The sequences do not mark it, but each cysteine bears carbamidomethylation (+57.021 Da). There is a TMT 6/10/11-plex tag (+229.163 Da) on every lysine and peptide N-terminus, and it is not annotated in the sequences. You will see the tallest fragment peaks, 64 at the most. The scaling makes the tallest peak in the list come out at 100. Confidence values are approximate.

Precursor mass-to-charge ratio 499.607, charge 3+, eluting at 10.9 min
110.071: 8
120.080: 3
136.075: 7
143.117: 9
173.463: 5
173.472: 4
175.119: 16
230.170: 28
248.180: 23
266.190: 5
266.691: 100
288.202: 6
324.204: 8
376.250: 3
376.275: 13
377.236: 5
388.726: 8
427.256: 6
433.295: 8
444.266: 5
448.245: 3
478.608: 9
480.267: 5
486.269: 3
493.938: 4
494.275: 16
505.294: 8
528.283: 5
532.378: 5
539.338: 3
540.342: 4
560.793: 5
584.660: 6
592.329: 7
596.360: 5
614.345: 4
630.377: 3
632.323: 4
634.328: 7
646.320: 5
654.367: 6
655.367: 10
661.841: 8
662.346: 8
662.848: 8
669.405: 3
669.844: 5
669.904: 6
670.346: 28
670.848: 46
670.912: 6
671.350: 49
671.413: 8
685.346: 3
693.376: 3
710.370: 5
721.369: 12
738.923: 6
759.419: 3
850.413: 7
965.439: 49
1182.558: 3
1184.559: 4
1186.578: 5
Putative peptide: FQSEEDKR
Match confidence: 0.99
Other contenders: none found
PTMs: only the fixed ones
Formula: C59[13C]8H107N15[15N]2O21
Explained intensity: 41%
Source protein: Oxidoreductase-like protein (CTHT_0016700, G0S2C0)
Location: 7-14
Species: Chaetomium thermophilum
Peptide ends: one end was not made by the enzyme
Peak labels:
y1 +R	175.119
y2 +K	532.378
y2²⁺	266.691
y3²⁺ +D	324.204
y4²⁺ +E	388.726
y7²⁺ +QSE	560.793
b1 +F	377.236
b2 +Q	505.294
b3 +S	592.329
b4 +E	721.369
b5 +E	850.413
b6 +D	965.439
y3-NH3	630.377
y4-NH3	759.419
a4	693.376
prec-NH3³⁺	493.938
immonium F	120.080
whole tag	230.170

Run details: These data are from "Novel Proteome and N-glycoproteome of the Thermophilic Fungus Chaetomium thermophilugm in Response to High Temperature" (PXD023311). Sampled organism(s): Thermochaetoides thermophila. Conditions of this sample: strain: CGMCC 3.17990; material: mycelium; medium: CCM medium; time: 3 days growth; temperature: 30, 50 and 55 °C mixed in one TMT set; fraction: 8. Digestion was done with trypsin. Instrument: Q Exactive Plus; fragmentation: HCD.